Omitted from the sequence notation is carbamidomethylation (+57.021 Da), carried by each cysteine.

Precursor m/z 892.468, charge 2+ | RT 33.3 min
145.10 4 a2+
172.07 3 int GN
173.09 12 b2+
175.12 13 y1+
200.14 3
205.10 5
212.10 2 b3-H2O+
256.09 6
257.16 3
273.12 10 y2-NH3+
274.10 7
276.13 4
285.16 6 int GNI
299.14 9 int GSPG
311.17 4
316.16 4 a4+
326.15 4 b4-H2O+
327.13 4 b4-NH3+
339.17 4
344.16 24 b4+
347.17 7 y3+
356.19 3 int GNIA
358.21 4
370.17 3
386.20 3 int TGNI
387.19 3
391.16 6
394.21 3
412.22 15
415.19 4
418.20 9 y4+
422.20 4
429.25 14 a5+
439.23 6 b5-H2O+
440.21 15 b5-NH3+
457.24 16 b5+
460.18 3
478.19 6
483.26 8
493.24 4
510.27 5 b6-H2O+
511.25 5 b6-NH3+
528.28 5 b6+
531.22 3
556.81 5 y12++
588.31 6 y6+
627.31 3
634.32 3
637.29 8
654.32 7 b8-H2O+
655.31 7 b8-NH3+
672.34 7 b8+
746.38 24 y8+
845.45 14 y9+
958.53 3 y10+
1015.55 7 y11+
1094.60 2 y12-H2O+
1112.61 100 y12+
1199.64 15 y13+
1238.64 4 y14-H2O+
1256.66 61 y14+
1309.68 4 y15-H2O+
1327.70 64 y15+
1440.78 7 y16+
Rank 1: ATGNIAGSPGLVGTGIAGDR, probability 0.99
Elemental formula: C74H126N24O27
Calculated mass: 1782.9224 Da
Bonds covered: 14 of 19
Protein match: TonB-dependent receptor (MXAN_4746, Q1D365)
Residues: 643-662
Neutral mass: 1782.921 Da

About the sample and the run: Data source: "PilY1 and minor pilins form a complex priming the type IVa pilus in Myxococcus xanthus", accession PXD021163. Sample organism: Myxococcus xanthus DK 1622. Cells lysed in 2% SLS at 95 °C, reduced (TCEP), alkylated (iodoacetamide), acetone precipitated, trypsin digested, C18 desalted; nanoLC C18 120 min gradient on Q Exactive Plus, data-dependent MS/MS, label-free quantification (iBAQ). Experimental condition: strain: DK1622 derivative. The protein sample was treated with trypsin for digestion.